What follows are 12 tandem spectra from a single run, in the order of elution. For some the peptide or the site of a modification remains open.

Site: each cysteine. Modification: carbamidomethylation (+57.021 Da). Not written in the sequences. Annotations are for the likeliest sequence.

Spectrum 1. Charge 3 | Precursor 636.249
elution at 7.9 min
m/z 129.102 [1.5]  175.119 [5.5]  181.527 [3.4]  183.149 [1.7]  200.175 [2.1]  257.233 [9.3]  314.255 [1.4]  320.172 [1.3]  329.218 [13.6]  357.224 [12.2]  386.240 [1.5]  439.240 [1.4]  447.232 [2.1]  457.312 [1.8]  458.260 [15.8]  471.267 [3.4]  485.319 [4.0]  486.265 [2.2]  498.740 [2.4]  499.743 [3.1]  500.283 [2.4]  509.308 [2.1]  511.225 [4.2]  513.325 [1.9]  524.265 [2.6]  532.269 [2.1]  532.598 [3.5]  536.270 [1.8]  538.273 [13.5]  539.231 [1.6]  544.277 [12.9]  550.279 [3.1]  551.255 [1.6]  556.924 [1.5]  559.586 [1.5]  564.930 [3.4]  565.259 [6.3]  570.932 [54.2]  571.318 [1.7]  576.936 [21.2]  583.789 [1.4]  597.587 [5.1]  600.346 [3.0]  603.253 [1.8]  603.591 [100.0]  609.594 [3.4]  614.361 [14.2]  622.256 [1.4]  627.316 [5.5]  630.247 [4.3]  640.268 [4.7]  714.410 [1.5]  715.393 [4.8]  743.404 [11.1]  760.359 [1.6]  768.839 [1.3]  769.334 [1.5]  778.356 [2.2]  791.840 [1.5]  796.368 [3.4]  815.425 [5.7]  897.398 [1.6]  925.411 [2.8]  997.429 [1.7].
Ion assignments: none
Top hit: unidentified

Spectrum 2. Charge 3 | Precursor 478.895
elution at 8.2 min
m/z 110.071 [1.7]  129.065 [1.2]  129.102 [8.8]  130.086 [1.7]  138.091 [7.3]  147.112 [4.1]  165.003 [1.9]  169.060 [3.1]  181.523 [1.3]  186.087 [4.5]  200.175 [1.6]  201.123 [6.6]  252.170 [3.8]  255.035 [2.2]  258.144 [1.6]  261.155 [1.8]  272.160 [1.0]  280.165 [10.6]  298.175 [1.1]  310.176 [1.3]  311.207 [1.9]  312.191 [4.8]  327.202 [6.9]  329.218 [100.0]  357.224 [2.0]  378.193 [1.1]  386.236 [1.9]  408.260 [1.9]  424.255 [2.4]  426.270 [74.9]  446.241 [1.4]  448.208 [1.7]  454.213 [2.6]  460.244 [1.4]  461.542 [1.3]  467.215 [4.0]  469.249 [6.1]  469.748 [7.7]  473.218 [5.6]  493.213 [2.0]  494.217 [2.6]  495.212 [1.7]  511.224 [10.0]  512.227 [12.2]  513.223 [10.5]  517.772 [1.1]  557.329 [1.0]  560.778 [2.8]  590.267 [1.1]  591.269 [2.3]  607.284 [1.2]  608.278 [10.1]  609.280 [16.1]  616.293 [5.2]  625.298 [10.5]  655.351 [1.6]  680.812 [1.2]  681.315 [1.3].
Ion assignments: immonium H = 110.071, y(1)-H2O = 129.102, y(1)-NH3 = 130.086, y(1) = 147.112, b(2)-NH3 = 169.060, b(2) = 186.087, y(2) = 261.155, y(7) 2+ = 446.241, precursor-NH3 3+ = 473.218, y(9) 2+ = 560.778, y(10)-H2O 2+ = 616.293, y(10) 2+ = 625.298, y(5) = 655.351, y(11)-NH3 2+ = 680.812, y(11)-NH3 2+ isotope = 681.315
Top hit: GQENDHVHEKNK, probability 90%
Modified residues: none; Molecular formula: C58H91N21O22; Theoretical neutral mass: 1433.6648 Da; Matched intensity: 14%; Source protein: Peptidyl-prolyl cis-trans isomerase G (PPIG, Q13427); Taxon: Homo sapiens; Order taken from the database: G1-Q2, N4-D5, H6-V7, H8-K10

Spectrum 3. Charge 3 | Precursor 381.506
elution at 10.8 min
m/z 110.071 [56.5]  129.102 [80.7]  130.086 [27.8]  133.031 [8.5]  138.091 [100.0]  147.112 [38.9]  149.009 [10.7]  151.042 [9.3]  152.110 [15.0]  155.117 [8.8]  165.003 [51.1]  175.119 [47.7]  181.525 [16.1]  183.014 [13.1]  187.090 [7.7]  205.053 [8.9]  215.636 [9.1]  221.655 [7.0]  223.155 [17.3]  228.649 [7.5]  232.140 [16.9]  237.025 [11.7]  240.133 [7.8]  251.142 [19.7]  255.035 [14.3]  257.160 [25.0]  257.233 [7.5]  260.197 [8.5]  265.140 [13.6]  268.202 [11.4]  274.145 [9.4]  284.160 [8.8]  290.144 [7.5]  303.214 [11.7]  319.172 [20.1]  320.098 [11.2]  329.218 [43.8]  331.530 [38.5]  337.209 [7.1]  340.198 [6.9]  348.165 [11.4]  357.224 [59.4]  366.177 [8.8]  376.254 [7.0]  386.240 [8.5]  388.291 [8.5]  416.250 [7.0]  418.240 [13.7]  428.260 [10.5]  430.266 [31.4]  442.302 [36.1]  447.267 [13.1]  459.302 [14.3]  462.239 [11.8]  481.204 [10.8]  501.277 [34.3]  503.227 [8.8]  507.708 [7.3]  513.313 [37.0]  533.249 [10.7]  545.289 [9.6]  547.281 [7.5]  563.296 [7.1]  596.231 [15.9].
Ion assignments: immonium H = 110.071, y(1)-H2O = 129.102, y(1)-NH3 = 130.086, y(1) = 147.112, y(2) 2+ = 152.110, a(2) = 223.155, y(4)-H2O 2+ = 265.140, y(4) 2+ = 274.145, y(2) = 303.214, b(3)-H2O = 348.165, b(3) = 366.177, y(3) = 418.240, b(4) = 481.204, y(8) 2+ = 503.227, y(4) = 547.281, b(5) = 596.231
Top hit: HLDDDEDRK, probability 99%
Modified residues: none; Molecular formula: C45H71N15O20; Theoretical neutral mass: 1141.5000 Da; Matched intensity: 28%; Source protein: Protein CASC3 (CASC3, O15234); Taxon: Homo sapiens; Order taken from the database: L2-D3

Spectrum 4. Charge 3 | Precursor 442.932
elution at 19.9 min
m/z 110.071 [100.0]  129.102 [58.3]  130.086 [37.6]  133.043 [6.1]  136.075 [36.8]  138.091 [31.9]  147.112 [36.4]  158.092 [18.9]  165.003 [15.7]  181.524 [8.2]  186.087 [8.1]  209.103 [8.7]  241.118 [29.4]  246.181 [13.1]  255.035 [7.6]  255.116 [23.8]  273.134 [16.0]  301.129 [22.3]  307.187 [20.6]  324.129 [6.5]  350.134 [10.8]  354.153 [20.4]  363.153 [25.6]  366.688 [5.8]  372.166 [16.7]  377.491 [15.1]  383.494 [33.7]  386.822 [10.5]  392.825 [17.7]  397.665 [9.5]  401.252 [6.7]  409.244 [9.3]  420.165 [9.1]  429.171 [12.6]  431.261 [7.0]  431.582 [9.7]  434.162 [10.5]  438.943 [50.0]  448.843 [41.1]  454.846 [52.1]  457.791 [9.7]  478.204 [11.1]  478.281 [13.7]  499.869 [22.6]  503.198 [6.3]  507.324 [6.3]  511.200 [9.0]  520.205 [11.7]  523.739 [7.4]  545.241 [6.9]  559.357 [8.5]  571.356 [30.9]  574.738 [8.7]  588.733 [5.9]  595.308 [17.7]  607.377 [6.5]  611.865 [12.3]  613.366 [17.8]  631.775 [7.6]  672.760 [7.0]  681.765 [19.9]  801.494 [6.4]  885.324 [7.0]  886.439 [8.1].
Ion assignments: y(1)-H2O = 129.102, y(1)-NH3 = 130.086, y(1) = 147.112, a(2) = 158.092, b(2) = 186.087, y(8) 2+ = 401.252, y(9) 2+ = 457.791, y(10) 2+ = 507.324, y(5) = 559.357, y(12) 2+ = 571.356, y(8) = 801.494
Top hit: NAGAVIGKGGKNIK, probability 90%
Modified residues: none; Molecular formula: C57H103N19O17; Theoretical neutral mass: 1325.7779 Da; Matched intensity: 20%; Source protein: Heterogeneous nuclear ribonucleoprotein K (HNRNPK, P61978); Taxon: Homo sapiens; Order taken from the database: N1-A2, G3-A4, G7-G9, G10-I13

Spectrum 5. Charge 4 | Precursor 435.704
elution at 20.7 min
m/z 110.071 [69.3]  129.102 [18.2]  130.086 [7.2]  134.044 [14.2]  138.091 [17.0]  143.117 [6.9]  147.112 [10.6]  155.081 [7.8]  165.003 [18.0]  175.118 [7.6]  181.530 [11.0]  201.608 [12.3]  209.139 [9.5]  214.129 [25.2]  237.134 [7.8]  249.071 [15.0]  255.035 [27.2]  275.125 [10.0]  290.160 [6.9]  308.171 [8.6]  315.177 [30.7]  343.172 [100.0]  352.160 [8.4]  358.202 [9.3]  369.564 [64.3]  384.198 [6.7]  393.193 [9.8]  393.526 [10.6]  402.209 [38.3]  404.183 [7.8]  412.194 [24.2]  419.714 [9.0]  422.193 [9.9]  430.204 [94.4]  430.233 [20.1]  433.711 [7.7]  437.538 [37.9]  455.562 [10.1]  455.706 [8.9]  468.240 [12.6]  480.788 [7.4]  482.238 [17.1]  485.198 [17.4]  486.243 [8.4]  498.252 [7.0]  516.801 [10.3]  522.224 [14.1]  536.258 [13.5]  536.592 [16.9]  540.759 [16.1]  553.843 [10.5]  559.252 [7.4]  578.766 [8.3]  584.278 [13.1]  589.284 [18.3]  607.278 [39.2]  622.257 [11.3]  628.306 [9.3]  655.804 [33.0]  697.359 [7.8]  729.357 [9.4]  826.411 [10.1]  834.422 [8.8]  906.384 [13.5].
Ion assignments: immonium H = 110.071, y(1) = 134.044, internal PG = 155.081, internal HV-CO = 209.139, b(2) = 214.129, internal HV = 237.134, y(2) = 249.071, internal HH = 275.125, internal GLH = 308.171, a(3) = 315.177, b(3) = 343.172, internal HVD = 352.160, a(4) = 402.209, b(4)-H2O = 412.194, internal HHF = 422.193, b(4) = 430.204, y(11) 3+ = 437.538, y(4) = 485.198, b(9) 2+ = 486.243, y(8) 2+ = 522.224, b(14) 3+ = 536.258, b(14) 3+ isotope = 536.592, internal HHFH = 559.252, y(9) 2+ = 578.766, b(6) = 584.278, y(10) 2+ = 607.278, y(5) = 622.257, b(11) 2+ = 628.306, y(11) 2+ = 655.804, b(7) = 697.359, b(8) = 834.422, y(7) = 906.384
Top hit: RGESPGLHHFHHVDD, probability 99%
Modified residues: none; Molecular formula: C75H106N26O23; Theoretical neutral mass: 1738.7924 Da; Matched intensity: 63%; Source protein: Isoform 5 of Regulation of nuclear pre-mRNA domain-containing protein 2 (RPRD2, Q5VT52-5); Taxon: Homo sapiens; Order taken from the database: R1-G2, H12-V13

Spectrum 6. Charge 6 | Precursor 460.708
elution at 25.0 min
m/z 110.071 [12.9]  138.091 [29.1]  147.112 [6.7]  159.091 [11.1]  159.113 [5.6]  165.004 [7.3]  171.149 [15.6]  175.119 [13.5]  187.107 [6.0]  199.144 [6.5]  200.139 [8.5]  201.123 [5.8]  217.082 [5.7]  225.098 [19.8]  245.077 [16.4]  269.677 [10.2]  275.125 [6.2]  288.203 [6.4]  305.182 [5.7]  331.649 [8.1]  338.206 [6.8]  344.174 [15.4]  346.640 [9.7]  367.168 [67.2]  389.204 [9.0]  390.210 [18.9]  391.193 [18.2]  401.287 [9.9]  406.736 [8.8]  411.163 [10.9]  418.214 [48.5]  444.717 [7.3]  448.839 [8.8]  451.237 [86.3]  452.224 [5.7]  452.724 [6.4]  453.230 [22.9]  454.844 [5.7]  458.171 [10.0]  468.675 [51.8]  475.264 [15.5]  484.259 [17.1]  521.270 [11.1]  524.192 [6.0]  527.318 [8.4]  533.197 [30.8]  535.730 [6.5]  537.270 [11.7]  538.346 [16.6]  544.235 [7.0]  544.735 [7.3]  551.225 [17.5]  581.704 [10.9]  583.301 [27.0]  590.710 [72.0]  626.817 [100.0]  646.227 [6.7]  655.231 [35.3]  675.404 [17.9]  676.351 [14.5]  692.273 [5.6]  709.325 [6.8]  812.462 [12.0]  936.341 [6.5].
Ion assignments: immonium H = 110.071, internal VS-CO = 159.113, internal VV-CO = 171.149, y(1) = 175.119, internal VS = 187.107, internal VV = 199.144, internal SE = 217.082, b(2) = 225.098, internal DE = 245.077, y(4) 2+ = 269.677, internal HH = 275.125, y(2) = 288.203, y(5) 2+ = 338.206, b(6) 2+ = 346.640, y(9) 3+ = 389.204, y(3) = 401.287, y(6) 2+ = 406.736, b(7) 2+ = 411.163, y(10) 3+ = 418.214, y(11) 3+ = 451.237, b(8) 2+ = 468.675, y(7) 2+ = 475.264, y(12) 3+ = 484.259, b(9)-H2O 2+ = 524.192, b(9) 2+ = 533.197, y(4) = 538.346, b(10)-H2O 2+ = 581.704, y(9) 2+ = 583.301, b(10) 2+ = 590.710, y(10) 2+ = 626.817, b(11)-H2O 2+ = 646.227, b(11) 2+ = 655.231, y(5) = 675.404, y(11) 2+ = 676.351, b(6) = 692.273, y(6) = 812.462, b(8) = 936.341
Top hit: SHSHQDEDEDEVVSSEHHHHILR, probability 99%
Modified residues: none; Molecular formula: C113H167N39O43; Theoretical neutral mass: 2758.2080 Da; Matched intensity: 69%; Source protein: Sarcoplasmic reticulum histidine-rich calcium-binding protein (HRC, P23327); Taxon: Homo sapiens; Order taken from the database: S1-H2, S3-D6, S15-E16

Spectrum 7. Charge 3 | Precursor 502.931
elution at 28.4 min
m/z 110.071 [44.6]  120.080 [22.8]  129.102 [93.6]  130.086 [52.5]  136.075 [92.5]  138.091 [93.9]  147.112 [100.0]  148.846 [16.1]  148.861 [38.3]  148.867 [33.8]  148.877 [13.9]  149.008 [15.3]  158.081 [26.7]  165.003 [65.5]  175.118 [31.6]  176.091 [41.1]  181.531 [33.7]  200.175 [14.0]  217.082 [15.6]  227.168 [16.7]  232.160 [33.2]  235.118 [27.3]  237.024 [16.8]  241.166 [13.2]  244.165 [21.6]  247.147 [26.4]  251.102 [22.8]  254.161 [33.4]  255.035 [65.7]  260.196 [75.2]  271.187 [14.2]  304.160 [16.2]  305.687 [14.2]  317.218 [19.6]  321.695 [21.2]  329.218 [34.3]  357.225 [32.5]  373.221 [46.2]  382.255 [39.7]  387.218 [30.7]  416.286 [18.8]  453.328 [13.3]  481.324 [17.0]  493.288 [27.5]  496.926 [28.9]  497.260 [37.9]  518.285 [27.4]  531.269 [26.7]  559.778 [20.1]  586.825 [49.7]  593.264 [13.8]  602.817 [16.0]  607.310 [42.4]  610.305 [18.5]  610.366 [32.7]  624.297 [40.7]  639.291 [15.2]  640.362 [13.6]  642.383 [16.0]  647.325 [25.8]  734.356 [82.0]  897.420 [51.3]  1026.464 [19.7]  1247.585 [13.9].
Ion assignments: y(1)-H2O = 129.102, y(1)-NH3 = 130.086, immonium Y = 136.075, y(1) = 147.112, internal SE = 217.082, b(4)-H2O 2+ = 232.160, b(4) 2+ = 241.166, internal YS = 251.102, b(2) = 254.161, y(2) = 260.196, b(5) 2+ = 305.687, b(3) = 382.255, b(6) 2+ = 387.218, a(4) = 453.328, b(4) = 481.324, precursor-H2O 3+ = 496.926, precursor-NH3 3+ = 497.260, y(4) = 518.285, b(9) 2+ = 559.778, b(5) = 610.366, b(10) 2+ = 624.297, y(5) = 647.325, y(6) = 734.356, y(7) = 897.420, y(8) = 1026.464, b(10) = 1247.585
Top hit: RPKVEYSEEELK, probability 99%
Modified residues: none; Molecular formula: C66H107N17O23; Theoretical neutral mass: 1505.7726 Da; Matched intensity: 48%; Source protein: X-ray repair cross-complementing protein 6 (XRCC6, P12956); Taxon: Homo sapiens; Order taken from the database: R1-P2

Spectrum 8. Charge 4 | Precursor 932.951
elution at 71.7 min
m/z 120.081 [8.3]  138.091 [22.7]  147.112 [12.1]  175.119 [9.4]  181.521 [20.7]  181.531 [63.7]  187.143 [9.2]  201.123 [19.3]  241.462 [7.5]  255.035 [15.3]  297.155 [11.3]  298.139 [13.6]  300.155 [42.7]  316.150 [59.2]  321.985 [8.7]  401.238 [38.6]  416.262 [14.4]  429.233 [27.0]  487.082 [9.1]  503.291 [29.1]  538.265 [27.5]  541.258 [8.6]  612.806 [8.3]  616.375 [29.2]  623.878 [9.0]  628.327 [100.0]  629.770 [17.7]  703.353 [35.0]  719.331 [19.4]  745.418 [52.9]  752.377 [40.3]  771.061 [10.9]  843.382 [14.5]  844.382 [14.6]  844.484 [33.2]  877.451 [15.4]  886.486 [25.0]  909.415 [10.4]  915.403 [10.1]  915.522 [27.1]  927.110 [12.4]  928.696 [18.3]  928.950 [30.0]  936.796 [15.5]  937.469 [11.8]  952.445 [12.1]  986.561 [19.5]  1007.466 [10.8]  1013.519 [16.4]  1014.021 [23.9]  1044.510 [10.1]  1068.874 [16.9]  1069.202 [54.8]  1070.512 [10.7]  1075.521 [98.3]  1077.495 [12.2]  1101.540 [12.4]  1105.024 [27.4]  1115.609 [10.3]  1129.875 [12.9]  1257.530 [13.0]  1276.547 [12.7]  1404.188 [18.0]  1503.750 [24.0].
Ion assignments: none
Top hit: unidentified

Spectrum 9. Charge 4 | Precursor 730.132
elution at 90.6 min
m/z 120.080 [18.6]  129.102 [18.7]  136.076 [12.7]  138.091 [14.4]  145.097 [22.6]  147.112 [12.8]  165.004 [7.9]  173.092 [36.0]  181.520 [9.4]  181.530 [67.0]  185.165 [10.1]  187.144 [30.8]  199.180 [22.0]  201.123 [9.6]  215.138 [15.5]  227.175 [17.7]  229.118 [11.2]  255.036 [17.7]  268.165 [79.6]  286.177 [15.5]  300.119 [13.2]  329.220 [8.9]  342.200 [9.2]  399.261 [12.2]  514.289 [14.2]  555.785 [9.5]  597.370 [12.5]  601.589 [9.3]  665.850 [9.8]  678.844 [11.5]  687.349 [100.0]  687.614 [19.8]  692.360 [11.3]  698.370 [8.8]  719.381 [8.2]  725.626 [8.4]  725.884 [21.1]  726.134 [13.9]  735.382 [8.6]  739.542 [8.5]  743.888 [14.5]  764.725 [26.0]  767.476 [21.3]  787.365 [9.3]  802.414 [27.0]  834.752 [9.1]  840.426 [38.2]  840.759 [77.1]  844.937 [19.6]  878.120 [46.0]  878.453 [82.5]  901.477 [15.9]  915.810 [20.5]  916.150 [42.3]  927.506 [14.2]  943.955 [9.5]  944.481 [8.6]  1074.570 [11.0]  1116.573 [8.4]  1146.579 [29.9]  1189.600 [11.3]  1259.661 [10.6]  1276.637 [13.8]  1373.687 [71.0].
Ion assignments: immonium F = 120.080, y(1)-H2O = 129.102, a(2) = 145.097, y(1) = 147.112, b(2) = 173.092, internal TI-CO = 187.144, internal IL-CO = 199.180, internal LS = 201.123, internal TI = 215.138, internal IL = 227.175, internal LD = 229.118, b(3)-H2O = 268.165, b(3) = 286.177, internal PSD = 300.119, internal ILD = 342.200, b(4) = 399.261, b(5) = 514.289, y(5) = 597.370, b(12) 2+ = 665.850, y(12) 2+ = 687.349, precursor-H2O 4+ = 725.626, precursor-NH3 4+ = 725.884, precursor-NH3 4+ isotope = 726.134, y(19) 3+ = 735.382, y(13) 2+ = 743.888, y(7) = 767.476, y(22) 3+ = 840.426, y(22) 3+ isotope = 840.759, y(15) 2+ = 844.937, y(23) 3+ = 878.120, y(23) 3+ isotope = 878.453, y(16) 2+ = 901.477, y(24) 3+ = 915.810, y(24) 3+ isotope = 916.150, y(8) = 927.506, y(9) = 1074.570, b(10) = 1116.573, y(10) = 1189.600, y(11) = 1276.637, y(12) = 1373.687
Top hit: ATILDLSCNKLTTLPSDFCGLTHLVK, probability 99%
Modified residues: only the fixed ones; Molecular formula: C128H213N33O40S2; Theoretical neutral mass: 2916.5089 Da; Matched intensity: 74%; Source protein: Leucine-rich repeat-containing protein 59 (LRRC59, Q96AG4); Taxon: Homo sapiens; Order taken from the database: A1-T2, L6-S7, C8-K10, G20-L21, T22-V25

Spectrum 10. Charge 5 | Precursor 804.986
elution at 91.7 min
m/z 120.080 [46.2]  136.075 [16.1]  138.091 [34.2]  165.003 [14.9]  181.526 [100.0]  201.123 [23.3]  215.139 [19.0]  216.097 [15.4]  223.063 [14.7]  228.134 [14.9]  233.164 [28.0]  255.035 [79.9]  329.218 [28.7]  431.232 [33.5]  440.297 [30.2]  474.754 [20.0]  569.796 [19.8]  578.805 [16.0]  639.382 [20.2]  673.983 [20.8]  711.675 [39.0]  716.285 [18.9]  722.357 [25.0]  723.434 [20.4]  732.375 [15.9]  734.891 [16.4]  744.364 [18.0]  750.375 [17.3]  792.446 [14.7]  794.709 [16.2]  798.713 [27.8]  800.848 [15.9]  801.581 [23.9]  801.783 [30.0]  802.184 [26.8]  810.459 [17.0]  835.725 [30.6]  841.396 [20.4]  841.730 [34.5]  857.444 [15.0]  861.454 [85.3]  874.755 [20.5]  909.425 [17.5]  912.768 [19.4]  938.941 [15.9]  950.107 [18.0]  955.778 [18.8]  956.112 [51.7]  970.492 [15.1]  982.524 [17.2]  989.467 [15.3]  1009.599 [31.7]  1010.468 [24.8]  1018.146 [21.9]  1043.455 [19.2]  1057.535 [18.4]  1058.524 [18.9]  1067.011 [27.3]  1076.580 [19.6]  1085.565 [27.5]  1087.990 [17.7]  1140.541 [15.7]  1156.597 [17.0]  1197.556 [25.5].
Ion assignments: immonium F = 120.080, immonium Y = 136.075, internal AGV = 228.134, b(4) = 440.297, b(10)-H2O 2+ = 569.796, b(10) 2+ = 578.805, y(18) 3+ = 673.983, y(19) 3+ = 711.675, y(13) 2+ = 722.357, b(6) = 723.434, b(13) 2+ = 750.375, b(7)-H2O = 792.446, y(21) 3+ = 798.713, precursor-NH3 5+ = 801.581, precursor-NH3 5+ isotope = 801.783, b(7) = 810.459, y(22) 3+ = 841.396, y(22) 3+ isotope = 841.730, y(16) 2+ = 909.425, y(24) 3+ = 912.768, y(25) 3+ = 955.778, y(25) 3+ isotope = 956.112, b(8) = 970.492, y(18) 2+ = 1010.468, b(9) = 1057.535, y(19) 2+ = 1067.011, y(20) 2+ = 1140.541, b(10) = 1156.597, y(21) 2+ = 1197.556
Top hit: LRGLPWSCSVEDVQNFLSDCTIHDGAAGVHFIYTR, probability 90%
Modified residues: only the fixed ones; Molecular formula: C177H266N50O54S2; Theoretical neutral mass: 4019.9047 Da; Matched intensity: 42%; Source protein: Heterogeneous nuclear ribonucleoprotein F (HNRNPF, P52597); Taxon: Homo sapiens; Order taken from the database: L1-L4, P5-W6, D12-V13, S18-D19, C20-I22, H23-R35

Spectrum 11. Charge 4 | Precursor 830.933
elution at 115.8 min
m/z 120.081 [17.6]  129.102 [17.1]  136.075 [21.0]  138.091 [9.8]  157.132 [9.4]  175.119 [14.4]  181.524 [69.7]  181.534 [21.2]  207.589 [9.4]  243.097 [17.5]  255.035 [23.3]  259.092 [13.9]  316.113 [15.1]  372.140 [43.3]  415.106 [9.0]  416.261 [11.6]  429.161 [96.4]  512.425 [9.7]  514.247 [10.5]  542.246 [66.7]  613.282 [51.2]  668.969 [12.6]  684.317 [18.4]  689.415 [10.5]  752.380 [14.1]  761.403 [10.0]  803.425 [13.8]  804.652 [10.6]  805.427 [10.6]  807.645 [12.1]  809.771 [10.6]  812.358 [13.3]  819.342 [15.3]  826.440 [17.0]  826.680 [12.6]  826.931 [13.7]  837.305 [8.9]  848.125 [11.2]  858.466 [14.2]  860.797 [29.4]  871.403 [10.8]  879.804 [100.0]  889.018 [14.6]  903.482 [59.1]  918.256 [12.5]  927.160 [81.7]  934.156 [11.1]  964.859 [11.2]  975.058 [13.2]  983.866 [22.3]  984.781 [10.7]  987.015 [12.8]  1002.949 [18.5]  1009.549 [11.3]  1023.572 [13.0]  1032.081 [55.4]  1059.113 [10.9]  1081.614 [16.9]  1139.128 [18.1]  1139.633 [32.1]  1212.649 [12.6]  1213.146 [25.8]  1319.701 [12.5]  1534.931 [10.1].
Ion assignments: y(1) = 175.119, b(2) = 243.097, internal EE = 259.092, internal EEG = 316.113, b(3) = 372.140, y(4) = 416.261, b(4) = 429.161, a(5) = 514.247, b(5) = 542.246, b(6) = 613.282, b(7) = 684.317, precursor-NH3 4+ = 826.680, precursor-NH3 4+ isotope = 826.931, y(24) 3+ = 860.797, y(25) 3+ = 879.804, y(16) 2+ = 889.018, y(26) 3+ = 903.482, y(27) 3+ = 927.160, y(28) 3+ = 964.859, y(18) 2+ = 975.058, y(29) 3+ = 983.866, y(19)-NH3 2+ = 1023.572, y(19) 2+ = 1032.081, y(20) 2+ = 1081.614, y(21) 2+ = 1139.128, y(21) 2+ isotope = 1139.633, y(22) 2+ = 1212.649, y(22) 2+ isotope = 1213.146
Top hit: [+42.0106]-AEEGIAAGGVM[+15.9949]DVNTALQEVLKTALIHDGLAR, probability 90%
Modified residues: acetylation on the N-terminus and oxidation on M11; Molecular formula: C142H238N40O49S; Theoretical neutral mass: 3319.7082 Da; Matched intensity: 63%; Source protein: Small ribosomal subunit protein eS12 (RPS12, P25398); Taxon: Homo sapiens; Order taken from the database: A1-E2, G9-V10, T15-A16, L17-D28, G29-A31

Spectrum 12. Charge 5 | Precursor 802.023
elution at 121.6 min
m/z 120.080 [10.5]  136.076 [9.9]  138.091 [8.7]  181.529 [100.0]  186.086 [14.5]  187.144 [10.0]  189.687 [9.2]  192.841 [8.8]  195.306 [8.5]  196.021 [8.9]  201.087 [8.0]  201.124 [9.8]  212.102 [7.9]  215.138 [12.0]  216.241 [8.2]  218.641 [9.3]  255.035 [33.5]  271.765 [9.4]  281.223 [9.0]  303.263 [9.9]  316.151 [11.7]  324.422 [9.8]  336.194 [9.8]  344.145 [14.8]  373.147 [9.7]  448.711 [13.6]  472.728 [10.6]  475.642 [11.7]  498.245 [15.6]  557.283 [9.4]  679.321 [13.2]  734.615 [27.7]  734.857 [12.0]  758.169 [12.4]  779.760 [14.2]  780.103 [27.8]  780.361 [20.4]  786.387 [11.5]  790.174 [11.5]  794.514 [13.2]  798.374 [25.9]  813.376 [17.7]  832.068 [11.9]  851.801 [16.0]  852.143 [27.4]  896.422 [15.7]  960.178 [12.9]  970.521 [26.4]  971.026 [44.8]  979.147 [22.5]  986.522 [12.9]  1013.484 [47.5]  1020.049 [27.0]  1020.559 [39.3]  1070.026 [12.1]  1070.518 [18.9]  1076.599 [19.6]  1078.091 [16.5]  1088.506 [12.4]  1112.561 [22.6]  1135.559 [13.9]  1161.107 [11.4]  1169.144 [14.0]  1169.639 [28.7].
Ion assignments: immonium F = 120.080, immonium Y = 136.076, y(2)-NH3 = 201.124, internal DVT = 316.151, internal VED = 344.145, b(8)-H2O 2+ = 448.711, b(9)-H2O 2+ = 498.245, y(21) 3+ = 779.760, b(7) = 813.376, y(17) 2+ = 970.521, y(17) 2+ isotope = 971.026, b(9) = 1013.484, y(18) 2+ = 1020.049, y(18) 2+ isotope = 1020.559, y(19) 2+ = 1076.599, b(10) = 1112.561, y(21) 2+ = 1169.144, y(21) 2+ isotope = 1169.639
Top hit: KSGDYYVTVVEDVTLGQIVATATLIIEHKFIHSCAK, probability 60%

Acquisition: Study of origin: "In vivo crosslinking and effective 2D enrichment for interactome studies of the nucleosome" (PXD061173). Taxonomy: Homo sapiens. The study improves an in vivo crosslinking mass spectrometry workflow using the azide-tagged crosslinker DSBSO, combining affinity enrichment on DBCO magnetic beads with size exclusion chromatography to map protein-protein interactions. Whole K562 cells or their nuclear extracts were crosslinked in replicates, and several SEC fractions per sample were analysed by LC-MS. Sample conditions: strain: K562; material: whole cells; treatment: in vivo crosslinking with DSBSO; dose: 2 mM DSBSO; extract: DBCO bead affinity enrichment of crosslinked peptides, size exclusion fractionation; fraction: SEC fraction 9. Protein cleavage by trypsin. MS2 spectra: HCD, acquired on Orbitrap Eclipse.